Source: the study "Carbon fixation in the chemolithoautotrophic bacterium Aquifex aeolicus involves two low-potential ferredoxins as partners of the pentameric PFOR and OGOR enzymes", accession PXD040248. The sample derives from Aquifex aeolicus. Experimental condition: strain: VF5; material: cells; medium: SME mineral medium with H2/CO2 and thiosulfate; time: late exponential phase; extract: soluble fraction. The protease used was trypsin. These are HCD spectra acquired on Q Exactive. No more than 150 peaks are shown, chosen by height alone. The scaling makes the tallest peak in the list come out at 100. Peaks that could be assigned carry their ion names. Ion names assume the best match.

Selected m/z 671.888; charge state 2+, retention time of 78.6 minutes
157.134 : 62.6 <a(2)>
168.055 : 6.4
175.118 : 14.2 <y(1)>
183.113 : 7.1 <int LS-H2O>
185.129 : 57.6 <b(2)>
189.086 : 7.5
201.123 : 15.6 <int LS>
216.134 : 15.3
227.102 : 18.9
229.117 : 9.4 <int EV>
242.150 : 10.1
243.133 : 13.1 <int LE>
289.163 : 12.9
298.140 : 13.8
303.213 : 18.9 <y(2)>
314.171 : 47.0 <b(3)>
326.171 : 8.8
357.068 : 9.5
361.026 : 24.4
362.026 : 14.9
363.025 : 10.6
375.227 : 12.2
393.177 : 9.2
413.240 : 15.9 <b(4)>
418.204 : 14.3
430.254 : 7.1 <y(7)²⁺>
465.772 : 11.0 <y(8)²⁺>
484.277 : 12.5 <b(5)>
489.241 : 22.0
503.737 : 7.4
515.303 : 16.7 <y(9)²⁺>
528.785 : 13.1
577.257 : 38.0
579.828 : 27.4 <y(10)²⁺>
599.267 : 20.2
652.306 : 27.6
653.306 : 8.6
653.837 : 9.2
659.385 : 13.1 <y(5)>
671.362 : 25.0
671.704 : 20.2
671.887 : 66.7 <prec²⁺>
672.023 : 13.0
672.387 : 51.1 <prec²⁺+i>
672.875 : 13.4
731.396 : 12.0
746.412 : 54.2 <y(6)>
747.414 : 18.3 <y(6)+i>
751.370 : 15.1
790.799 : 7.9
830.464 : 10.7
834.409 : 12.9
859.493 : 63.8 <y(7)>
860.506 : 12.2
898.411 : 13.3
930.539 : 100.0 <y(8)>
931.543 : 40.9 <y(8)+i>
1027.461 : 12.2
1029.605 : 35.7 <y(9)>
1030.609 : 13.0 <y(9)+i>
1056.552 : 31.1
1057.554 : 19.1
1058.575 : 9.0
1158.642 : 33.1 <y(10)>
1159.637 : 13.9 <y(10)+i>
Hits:
* ALEVALSNIEKR | 99%
Elemental formula: C58H103N17O19 | Source protein: Protein RecA (recA, O67905) | Protein's organism: Aquifex aeolicus | Order not fixed by the main ion series: A1-L2, N8-E10